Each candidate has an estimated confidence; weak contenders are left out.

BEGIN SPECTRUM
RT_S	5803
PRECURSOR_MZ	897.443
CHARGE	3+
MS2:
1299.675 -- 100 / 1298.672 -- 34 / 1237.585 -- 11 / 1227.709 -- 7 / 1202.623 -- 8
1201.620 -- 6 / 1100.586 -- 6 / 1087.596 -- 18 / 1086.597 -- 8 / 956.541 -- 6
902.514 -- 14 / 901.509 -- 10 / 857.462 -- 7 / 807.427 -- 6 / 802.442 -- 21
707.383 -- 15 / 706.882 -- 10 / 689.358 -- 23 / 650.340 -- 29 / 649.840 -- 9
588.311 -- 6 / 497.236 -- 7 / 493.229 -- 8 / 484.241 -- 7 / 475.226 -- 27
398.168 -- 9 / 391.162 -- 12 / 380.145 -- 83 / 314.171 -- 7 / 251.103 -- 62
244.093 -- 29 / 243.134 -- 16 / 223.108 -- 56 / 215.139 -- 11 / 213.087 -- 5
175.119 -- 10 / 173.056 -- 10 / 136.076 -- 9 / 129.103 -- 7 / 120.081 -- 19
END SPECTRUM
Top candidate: [+43.0058]-AAASSSPERSYELPDGQVITIGNER (strong, 90%)
Chemical formula: C112H180N34O43 | Matched intensity: 37% | Neutral mass: 2689.307 Da | Order taken from the database: A1-L13, G16-Q17, G22-E24
Explained peaks: 175.119 is y1; 475.226 is y4; 588.311 is y5; 689.358 is y6; 802.442 is y7; 901.509 is y8; 1086.597 is y10; 1201.620 is y11; 1298.672 is y12; 649.840 is y12 2+; 380.145 is int(SYE); 398.168 is int(PDGQ); 493.229 is int(SYEL); 497.236 is int(PDGQV); 136.076 is Y immonium; 1202.623 is y11 isotope

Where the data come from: Sample origin: Homo sapiens. Triton X-100/TBS protein extraction, ProteoMiner low-abundance protein enrichment, tryptic digestion, peptide fractionation; LC-MS/MS on Q Exactive HF with PRM verification. Experimental condition: material: kidney tissue; method: LC-MS/MS, Q Exactive HF. The protease used was trypsin. Fragmented by HCD.